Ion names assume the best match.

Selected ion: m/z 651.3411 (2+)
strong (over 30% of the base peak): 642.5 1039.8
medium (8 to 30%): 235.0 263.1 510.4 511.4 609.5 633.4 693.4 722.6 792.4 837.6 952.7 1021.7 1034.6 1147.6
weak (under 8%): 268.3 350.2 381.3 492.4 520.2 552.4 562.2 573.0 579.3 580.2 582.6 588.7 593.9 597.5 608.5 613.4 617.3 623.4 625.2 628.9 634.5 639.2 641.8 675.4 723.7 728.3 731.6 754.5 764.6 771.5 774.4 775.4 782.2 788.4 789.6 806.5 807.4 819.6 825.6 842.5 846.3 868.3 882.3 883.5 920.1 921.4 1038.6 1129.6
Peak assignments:
- 268.3: y2
- 381.3: y3
- 510.4: y4
- 609.5: y5
- 722.6: y6
- 837.6: y7
- 952.7: y8
- 1039.8: y9
- 593.9: y10^2+
- 263.1: b2
- 350.2: b3
- 580.2: b5
- 693.4: b6
- 792.4: b7
- 921.4: b8
- 1034.6: b9
- 1147.6: b10
- 492.4: y4-18
- 819.6: y7-18
- 1021.7: y9-18
- 562.2: b5-18
- 675.4: b6-18
- 774.4: b7-18
- 1129.6: b10-18
- 235.0: a2
- 642.5: precursor-18^2+
- 723.7: y6 13C
Candidate: DFSDDIVELLK[Label:13C(6)15N(2)], probability 99%
Calculated monoisotopic mass: 1300.6642 Da; Intensity explained: 71%; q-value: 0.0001

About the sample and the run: The sample analysed here came from Staphylococcus aureus subsp. aureus str. Newman. Proteolytic enzyme: trypsin. The peptide ions were fragmented by CID. Expect fragment mass errors of up to 0.5 m/z.